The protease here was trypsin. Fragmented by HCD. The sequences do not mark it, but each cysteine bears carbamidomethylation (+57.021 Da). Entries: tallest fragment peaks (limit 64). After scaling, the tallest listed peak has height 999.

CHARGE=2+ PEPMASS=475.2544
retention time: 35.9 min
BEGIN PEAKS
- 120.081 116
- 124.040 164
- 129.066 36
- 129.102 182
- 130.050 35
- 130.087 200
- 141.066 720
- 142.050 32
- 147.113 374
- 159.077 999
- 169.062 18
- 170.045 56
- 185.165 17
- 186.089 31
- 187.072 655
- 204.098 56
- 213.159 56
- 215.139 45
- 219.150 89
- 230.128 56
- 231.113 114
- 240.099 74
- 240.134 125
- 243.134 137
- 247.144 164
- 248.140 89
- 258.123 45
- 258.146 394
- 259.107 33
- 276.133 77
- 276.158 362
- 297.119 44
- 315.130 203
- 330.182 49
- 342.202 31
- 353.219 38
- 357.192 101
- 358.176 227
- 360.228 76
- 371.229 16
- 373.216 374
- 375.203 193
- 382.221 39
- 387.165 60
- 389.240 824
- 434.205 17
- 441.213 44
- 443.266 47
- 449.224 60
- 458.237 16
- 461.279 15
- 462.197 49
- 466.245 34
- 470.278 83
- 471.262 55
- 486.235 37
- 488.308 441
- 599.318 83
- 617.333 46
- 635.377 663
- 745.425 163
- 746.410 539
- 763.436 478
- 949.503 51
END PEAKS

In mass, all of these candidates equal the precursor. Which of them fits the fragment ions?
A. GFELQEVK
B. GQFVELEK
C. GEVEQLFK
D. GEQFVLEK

Choose D, GEQFVLEK. Compare the matched b and y ions: 1 for A, 4 for B, 4 for C and 10 for D.

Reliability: very high
Peak assignments: y1 at 147.113, y2 at 276.158, y3 at 389.240, y4 at 488.308, y5 at 635.377, y6 at 763.436, y6++ at 382.221, b2 at 187.072, b3 at 315.130, b4 at 462.197, y1-H2O at 129.102, y1-NH3 at 130.087, y2-H2O at 258.146, y3-H2O at 371.229, y6-H2O at 745.425, y6-NH3 at 746.410, y6-H2O++ at 373.216, b2-H2O at 169.062, b3-H2O at 297.119, a2 at 159.077, a4 at 434.205, precursor-H2O++ at 466.245, precursor at 949.503, internal VL-CO at 185.165, internal VL at 213.159, internal LE-CO at 215.139, internal FV-CO at 219.150, internal LE at 243.134, internal FV at 247.144, internal QF-CO at 248.140, internal QF at 276.133, internal VLE at 342.202, internal FVL at 360.228, internal QFV at 375.203, imm(F) at 120.081